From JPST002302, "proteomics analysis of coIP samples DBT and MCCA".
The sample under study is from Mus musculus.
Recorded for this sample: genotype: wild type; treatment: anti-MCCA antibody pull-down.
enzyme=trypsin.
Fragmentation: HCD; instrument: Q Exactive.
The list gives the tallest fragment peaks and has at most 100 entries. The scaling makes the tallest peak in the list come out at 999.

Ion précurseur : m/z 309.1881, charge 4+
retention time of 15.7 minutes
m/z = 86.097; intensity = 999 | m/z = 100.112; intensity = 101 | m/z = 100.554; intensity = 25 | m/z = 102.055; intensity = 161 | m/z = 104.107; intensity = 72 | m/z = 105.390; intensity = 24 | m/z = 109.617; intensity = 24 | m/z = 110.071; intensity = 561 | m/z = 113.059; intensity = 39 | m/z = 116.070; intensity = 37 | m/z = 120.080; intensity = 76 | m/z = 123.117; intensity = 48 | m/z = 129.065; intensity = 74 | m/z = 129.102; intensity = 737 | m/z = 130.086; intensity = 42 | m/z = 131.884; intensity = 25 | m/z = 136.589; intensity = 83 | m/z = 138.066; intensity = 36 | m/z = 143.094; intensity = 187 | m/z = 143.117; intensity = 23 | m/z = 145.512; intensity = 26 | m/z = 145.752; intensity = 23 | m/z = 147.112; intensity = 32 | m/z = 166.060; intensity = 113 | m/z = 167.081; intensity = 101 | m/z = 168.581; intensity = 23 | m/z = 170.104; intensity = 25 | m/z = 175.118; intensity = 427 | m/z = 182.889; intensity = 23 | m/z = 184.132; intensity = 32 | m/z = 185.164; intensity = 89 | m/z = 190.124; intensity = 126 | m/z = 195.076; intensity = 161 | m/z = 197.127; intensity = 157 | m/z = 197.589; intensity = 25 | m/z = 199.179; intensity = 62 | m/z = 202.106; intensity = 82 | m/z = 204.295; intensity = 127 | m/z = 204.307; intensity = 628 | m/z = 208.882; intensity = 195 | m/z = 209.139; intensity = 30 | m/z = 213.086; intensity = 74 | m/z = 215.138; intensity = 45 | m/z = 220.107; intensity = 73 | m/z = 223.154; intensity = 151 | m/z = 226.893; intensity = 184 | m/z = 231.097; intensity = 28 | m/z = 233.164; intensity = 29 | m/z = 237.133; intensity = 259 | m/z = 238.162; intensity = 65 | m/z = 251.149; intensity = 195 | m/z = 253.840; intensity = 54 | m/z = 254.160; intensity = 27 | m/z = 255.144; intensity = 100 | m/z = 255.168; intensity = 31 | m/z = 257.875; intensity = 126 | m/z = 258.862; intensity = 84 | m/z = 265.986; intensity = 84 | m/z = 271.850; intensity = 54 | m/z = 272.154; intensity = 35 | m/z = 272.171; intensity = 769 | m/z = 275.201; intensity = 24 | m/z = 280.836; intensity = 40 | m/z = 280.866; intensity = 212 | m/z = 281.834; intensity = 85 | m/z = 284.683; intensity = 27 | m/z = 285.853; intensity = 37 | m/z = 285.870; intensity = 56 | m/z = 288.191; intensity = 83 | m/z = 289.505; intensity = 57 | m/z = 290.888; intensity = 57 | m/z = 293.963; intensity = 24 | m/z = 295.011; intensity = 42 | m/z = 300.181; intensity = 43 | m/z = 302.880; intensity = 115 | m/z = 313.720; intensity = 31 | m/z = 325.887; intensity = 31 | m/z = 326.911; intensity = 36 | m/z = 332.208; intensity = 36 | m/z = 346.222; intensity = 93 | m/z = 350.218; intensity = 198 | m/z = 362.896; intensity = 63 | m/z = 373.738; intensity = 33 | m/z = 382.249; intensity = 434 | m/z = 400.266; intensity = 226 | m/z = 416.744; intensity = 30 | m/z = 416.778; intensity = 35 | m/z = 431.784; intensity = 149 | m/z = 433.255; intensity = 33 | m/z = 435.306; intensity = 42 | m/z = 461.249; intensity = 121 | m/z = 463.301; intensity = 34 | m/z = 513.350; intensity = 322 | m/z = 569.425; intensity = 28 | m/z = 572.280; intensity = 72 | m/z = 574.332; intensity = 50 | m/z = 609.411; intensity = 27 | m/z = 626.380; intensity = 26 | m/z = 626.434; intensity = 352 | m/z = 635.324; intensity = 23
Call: EELVHLIKPR [99%]
Intensity explained: 49% | Source protein: Coiled-coil domain-containing protein 141 (Ccdc141, E9Q8Q6) | Position in protein: 797-806 | Taxon: Mus musculus | Measured neutral mass: 1232.723 Da
Explained peaks: y1 at 175.118 | y2 at 272.171 | y2(2+) at 136.589 | y3 at 400.266 | y4 at 513.350 | y5 at 626.434 | y5(2+) at 313.720 | y6(2+) at 382.249 | y6(3+) at 255.168 | y7(2+) at 431.784 | y7(3+) at 288.191 | y8(3+) at 325.887 | y2-H2O at 254.160 | y2-NH3 at 255.144 | y5-NH3 at 609.411 | y6-NH3(2+) at 373.738 | a1 at 102.055 | a2 at 231.097 | internal VH-CO at 209.139 | internal HL-CO at 223.154 | internal VH at 237.133 | internal HL at 251.149 | internal LVH at 350.218 | internal LVHL at 463.301 | imm L/I at 86.097 | imm H at 110.071